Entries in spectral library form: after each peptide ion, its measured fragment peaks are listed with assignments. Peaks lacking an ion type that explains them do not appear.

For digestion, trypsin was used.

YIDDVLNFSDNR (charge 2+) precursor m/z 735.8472
120.08=0.170 (Imm-F)
136.08=0.973 (Imm-Y)
158.09=0.023 (y1-NH3)
175.12=0.137 (y1)
185.16=0.044 (int(VL-CO))
187.11=0.028 (int(DV-CO))
201.12=0.080 (int(ID-CO))
213.16=0.047 (int(VL))
215.10=0.021 (int(DV))
228.13=0.050 (int(LN))
229.12=0.043 (int(ID))
249.16=1.000 (a2)
262.12=0.021 (int(NF))
272.14=0.020 (y2-NH3)
277.15=0.277 (b2)
289.16=0.417 (y2)
330.13=0.199 (int(DDV))
344.14=0.107 (int(IDD))
375.20=0.067 (int(LNF))
392.18=0.111 (b3)
404.19=0.043 (y3)
443.21=0.050 (int(IDDV))
474.27=0.049 (int(VLNF))
491.22=0.133 (y4)
507.21=0.197 (b4)
578.28=0.097 (a5)
606.28=0.050 (b5)
638.29=0.231 (y5)
752.33=0.438 (y6)
848.39=0.023 (y7-NH3)
865.42=0.708 (y7)
964.49=0.226 (y8)
1079.51=0.194 (y9)
1176.53=0.019 (y10-H2O)
1177.52=0.069 (y10-NH3)
1194.54=0.819 (y10)
1307.63=0.070 (y11)
Match confidence: 99%